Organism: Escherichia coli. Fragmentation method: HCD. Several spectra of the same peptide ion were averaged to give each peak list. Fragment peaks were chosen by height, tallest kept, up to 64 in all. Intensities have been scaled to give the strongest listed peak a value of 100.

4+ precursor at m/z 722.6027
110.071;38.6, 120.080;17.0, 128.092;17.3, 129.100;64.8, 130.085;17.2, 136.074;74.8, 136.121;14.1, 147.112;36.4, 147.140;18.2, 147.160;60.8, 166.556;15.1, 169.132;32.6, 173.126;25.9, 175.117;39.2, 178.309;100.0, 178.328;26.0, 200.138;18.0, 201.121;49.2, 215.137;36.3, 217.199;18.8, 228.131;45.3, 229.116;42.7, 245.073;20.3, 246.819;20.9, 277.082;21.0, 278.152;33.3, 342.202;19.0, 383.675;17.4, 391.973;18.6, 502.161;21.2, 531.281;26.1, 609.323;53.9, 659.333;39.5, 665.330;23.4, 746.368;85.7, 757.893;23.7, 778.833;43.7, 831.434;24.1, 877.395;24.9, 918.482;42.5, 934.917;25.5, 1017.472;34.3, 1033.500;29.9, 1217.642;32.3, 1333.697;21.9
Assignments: [(746.368, "y6"), (136.074, "immonium Y"), (609.323, "y10-NH3++"), (778.833, "b14++"), (659.333, "y5"), (175.117, "y1"), (110.071, "immonium H"), (1217.642, "y10-NH3"), (531.281, "y4"), (245.073, "b2")]
Leading candidate: DEATDGEIREM(+15.99)HGVPVIYLSQLNER 90%
Chemical formula: C122H195N35O44S; Matched intensity: 30%